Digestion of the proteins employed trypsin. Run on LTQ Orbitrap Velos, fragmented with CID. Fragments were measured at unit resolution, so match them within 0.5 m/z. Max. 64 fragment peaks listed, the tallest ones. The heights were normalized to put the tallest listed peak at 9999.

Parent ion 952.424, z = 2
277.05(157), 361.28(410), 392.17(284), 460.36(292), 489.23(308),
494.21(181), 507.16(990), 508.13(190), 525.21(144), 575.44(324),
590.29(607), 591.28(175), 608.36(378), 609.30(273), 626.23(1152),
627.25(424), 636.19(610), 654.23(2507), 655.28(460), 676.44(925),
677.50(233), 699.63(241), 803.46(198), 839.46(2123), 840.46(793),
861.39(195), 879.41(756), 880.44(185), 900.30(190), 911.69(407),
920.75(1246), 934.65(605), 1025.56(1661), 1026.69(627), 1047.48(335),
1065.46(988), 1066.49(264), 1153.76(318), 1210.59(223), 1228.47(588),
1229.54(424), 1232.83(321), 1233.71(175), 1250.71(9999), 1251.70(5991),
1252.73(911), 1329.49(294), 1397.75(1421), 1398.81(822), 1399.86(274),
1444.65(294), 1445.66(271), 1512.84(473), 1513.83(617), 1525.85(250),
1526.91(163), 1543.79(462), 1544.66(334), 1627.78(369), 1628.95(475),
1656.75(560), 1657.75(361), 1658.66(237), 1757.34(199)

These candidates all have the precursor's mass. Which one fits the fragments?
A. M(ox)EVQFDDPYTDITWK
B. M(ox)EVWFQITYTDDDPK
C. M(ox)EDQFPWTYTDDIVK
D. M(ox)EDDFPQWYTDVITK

D fits best.

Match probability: 0.99
Peak annotations: 361.28 y3, 460.36 y4, 575.44 y5, 676.44 y6, 839.46 y7, 1025.56 y8, 1153.76 y9, 1250.71 y10, 1397.75 y11, 699.63 y11²⁺, 1512.84 y12, 1627.78 y13, 277.05 b2, 392.17 b3, 507.16 b4, 654.23 b5, 879.41 b7, 1065.46 b8, 1228.47 b9, 1329.49 b10, 1444.65 b11, 1543.79 b12, 1656.75 b13, 1232.83 y10-H2O, 489.23 b4-H2O, 636.19 b5-H2O, 861.39 b7-H2O, 1047.48 b8-H2O, 1210.59 b9-H2O, 626.23 a5, 508.13 b4 M+1, 655.28 b5 M+1, 677.50 y6 M+1, 840.46 y7 M+1, 880.44 b7 M+1, 1026.69 y8 M+1, 1066.49 b8 M+1, 1229.54 b9 M+1, 1251.70 y10 M+1, 1398.81 y11 M+1, 1445.66 b11 M+1, 1544.66 b12 M+1, 1657.75 b13 M+1